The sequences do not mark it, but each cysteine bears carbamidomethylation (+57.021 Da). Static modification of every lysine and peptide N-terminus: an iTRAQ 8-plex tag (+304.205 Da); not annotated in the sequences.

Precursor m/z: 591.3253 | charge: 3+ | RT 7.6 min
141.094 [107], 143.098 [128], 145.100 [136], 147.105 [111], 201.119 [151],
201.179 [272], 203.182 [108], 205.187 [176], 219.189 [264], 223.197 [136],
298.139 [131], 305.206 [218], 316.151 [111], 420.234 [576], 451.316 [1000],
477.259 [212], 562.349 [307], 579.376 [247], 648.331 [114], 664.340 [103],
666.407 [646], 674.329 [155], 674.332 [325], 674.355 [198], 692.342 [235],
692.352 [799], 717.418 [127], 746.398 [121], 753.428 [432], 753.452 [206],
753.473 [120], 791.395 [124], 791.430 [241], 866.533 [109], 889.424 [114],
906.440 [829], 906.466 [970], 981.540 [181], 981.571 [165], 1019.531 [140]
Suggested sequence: N[Deamidated]GNTVDLSSQK
Confidence: 99%
Could also be: none
Elemental formula: C60[13C]14H126N20[15N]2O27
Calculated monoisotopic mass: 1770.9573 Da
Mass error: -1.8 ppm
Share of listed intensity explained: 57%
Backbone bonds with an ion: 9 of 10
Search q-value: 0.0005
Order taken from the database: N3-T4
Assignments: 298.139 is int TVD-H2O, 316.151 is int TVD, 420.234 is b1+, 451.316 is y1+, 477.259 is b2+, 562.349 is y2-NH3+, 579.376 is y2+, 666.407 is y3+, 674.332 is b4-H2O+, 692.352 is b4+, 753.452 is y4+, 791.430 is b5+, 866.533 is y5+, 889.424 is b6-NH3+, 906.440 is b6+, 981.540 is y6+, 1019.531 is b7+

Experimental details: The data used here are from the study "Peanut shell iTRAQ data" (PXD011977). The sample was sourced from Arachis hypogaea. Sample conditions: run type: fraction series; material: shell; extract: high-pH reversed-phase peptide fraction; itraq channels: mixed treatment conditions. The proteins underwent trypsin digestion. The data come from TripleTOF 5600.